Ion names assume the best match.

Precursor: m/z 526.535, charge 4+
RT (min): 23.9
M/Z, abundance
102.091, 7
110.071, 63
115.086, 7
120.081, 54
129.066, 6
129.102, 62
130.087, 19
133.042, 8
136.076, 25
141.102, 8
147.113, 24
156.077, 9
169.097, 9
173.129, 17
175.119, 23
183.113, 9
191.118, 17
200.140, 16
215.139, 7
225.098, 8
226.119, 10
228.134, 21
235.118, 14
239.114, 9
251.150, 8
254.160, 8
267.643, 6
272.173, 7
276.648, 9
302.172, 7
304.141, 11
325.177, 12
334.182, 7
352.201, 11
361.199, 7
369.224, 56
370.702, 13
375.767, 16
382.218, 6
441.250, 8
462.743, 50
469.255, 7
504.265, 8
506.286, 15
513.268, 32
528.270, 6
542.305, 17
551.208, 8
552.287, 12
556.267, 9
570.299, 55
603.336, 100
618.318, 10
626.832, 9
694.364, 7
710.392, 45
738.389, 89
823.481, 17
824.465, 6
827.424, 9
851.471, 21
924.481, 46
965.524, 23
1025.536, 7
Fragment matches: 175.119 y1 +R, 272.173 y2 +P, 369.224 y3 +P, 506.286 y4 +H, 603.336 y5 +P, 302.172 y5²⁺, 370.702 y6²⁺ +H, 827.424 y7 +S, 924.481 y8 +P, 462.743 y8²⁺, 1025.536 y9 +T, 513.268 y9²⁺, 626.832 y11²⁺ +NL, 254.160 b2 +RP, 382.218 b3 +Q, 469.255 b4 +S, 570.299 b5 +T, 334.182 b6²⁺ +P, 738.389 b7 +A, 851.471 b8 +L, 965.524 b9 +N, 352.201 y3-NH3, 504.265 y9-H2O²⁺, 618.318 y11-NH3²⁺, 552.287 b5-H2O, 276.648 b5-H2O²⁺, 325.177 b6-H2O²⁺, 542.305 a5, 710.392 a7, 823.481 a8, 141.102 int PA-CO, 169.097 int PA, 200.140 int LN-CO, 215.139 int LT, 225.098 int SH, 226.119 int PQ, 228.134 int LN, 235.118 int HP, 556.267 int PSHPH, 110.071 imm. H
Possible peptides:
1. RPQSTPALNLTPSHPHPPR, probability 99%
PTMs: none
Intensity explained: 71%
Precursor neutral mass: 2102.111 Da
Residues the ladder does not order: R1-P2

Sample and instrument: MS/MS fragmentation: HCD. Material: synthetic peptides.